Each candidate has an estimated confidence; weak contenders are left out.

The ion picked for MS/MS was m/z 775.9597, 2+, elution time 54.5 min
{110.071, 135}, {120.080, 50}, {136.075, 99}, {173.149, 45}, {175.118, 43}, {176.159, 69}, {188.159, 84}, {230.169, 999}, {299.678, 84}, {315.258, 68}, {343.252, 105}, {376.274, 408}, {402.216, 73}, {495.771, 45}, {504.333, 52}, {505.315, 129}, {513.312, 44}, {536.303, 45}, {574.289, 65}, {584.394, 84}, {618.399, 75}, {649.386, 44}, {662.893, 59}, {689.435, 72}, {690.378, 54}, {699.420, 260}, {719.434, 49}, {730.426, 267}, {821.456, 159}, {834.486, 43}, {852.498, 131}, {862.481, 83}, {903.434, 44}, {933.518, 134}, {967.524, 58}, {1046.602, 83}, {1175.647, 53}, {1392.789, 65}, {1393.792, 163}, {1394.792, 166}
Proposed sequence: (ac)-ALK(tmt)DYAIEK(tmt)
ID confidence: 0.99
Other candidates: nothing close
Modifications: acetylation on the N-terminus, a TMT 6/10/11-plex tag on K3 and a TMT 6/10/11-plex tag on K9 | Chemical formula: C66[13C]8H121N13[15N]2O20 | Explained intensity: 59% | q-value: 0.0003 | Taxon: Mus musculus | Order taken from the database: none
Annotation: 136.075 immonium Y, 230.169 whole tag, 376.274 y1, 505.315 y2, 584.394 b3, 618.399 y3, 662.893 y7++, 689.435 y4, 699.420 b4, 719.434 y8++, 834.486 y5-H2O, 852.498 y5, 862.481 b5, 933.518 b6, 967.524 y6, 1046.602 b7, 1175.647 b8

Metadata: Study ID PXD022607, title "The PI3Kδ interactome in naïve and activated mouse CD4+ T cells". Taxonomy: Mus musculus. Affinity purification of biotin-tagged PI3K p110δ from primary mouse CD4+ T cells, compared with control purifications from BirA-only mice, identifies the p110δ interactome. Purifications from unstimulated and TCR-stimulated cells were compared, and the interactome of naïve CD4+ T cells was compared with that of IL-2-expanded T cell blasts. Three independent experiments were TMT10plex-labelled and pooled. Experimental condition: material: CD4+ T cell blasts; extract: streptavidin affinity purification; mixed: p110δ-AviTag vs control pull-down, unstimulated vs TCR-stimulated. The proteins had been digested by trypsin. For these measurements the instrument was Q Exactive Plus and fragmentation was done by HCD.